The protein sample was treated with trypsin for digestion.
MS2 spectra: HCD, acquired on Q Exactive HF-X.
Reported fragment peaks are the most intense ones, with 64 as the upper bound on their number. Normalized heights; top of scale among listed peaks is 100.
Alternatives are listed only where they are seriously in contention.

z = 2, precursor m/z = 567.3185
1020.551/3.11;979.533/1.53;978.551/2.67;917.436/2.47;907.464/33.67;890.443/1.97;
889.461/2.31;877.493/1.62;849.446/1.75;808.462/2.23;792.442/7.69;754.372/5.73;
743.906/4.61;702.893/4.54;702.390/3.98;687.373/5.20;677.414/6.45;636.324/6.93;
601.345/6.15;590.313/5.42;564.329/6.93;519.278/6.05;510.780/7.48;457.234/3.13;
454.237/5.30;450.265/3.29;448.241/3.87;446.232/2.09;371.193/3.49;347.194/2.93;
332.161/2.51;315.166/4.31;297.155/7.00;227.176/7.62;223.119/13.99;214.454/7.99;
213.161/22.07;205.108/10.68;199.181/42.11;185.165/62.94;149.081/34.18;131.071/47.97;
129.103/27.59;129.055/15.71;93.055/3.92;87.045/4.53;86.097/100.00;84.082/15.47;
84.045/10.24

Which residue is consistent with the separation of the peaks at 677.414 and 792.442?
Here the gap is 115.028, a match for aspartate (D) with its residue mass of 115.027.

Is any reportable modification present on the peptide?
Nope.

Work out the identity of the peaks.
84.082 immonium K-NH3, 86.097 immonium L/I, 199.181 a2, 227.176 b2, 454.237 y7 2+, 457.234 b4, 510.780 y8 2+, 564.329 y4, 677.414 y5, 792.442 y6, 889.461 y7-H2O, 890.443 y7-NH3, 907.464 y7, 1020.551 y8

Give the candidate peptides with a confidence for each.
LIDDINKFR
Confidence: 0.99
Other candidates: none

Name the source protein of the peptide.
Plasmodium RESA N-terminal domain-containing protein (PF3D7_0424600, Q8IFM0), residues 143 to 151.

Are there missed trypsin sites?
Missed cleavage count: 1; located after K7.